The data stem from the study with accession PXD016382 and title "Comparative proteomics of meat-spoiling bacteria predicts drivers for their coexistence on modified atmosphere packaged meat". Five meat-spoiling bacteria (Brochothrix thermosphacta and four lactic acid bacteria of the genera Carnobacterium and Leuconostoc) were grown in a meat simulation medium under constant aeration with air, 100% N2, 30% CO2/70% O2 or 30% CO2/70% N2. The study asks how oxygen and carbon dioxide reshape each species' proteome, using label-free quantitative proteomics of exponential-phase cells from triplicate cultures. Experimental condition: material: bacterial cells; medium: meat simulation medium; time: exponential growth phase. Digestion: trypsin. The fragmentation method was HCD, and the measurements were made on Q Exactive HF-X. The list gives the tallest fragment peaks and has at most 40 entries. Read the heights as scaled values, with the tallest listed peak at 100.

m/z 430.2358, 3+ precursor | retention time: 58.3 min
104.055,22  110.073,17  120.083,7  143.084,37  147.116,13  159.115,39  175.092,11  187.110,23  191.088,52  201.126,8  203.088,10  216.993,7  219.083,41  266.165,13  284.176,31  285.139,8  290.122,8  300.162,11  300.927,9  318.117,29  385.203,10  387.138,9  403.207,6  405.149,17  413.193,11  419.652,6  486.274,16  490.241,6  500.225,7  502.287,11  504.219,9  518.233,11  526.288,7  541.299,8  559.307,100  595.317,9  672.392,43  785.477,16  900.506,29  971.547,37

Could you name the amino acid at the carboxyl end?
K (lysine).

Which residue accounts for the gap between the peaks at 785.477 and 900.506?
The residue matching the gap of 115.029 is aspartate (D), residue mass 115.027.

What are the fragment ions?
y1 (147.116) | y2 (284.176) | y4 (502.287) | y5 (559.307) | y6 (672.392) | y7 (785.477) | y8 (900.506) | y9 (971.547) | y9++ (486.274) | y11++ (595.317) | b2 (187.110) | b5 (504.219) | y2-H2O (266.165) | a2 (159.115) | MA-CO internal (175.092) | SM-CO internal (191.088) | MA internal (203.088) | SM internal (219.083) | FH internal (285.139) | SMA internal (290.122) | ADL internal (300.162) | MAD internal (318.117) | SMAD internal (405.149) | Imm-M (104.055) | Imm-H (110.073) | Imm-F (120.083)

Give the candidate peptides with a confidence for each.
{"VSMADLLGAFHK": "secure, 99%"}

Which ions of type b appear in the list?
b2 and b5.

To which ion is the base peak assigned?
m/z: 559.307 | Ion: y5 | Description: the last 5 residues (GAFHK), charge 1+

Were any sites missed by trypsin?
No.

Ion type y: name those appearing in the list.
y1, y2, y4, y5, y6, y7, y8, y9 and y11.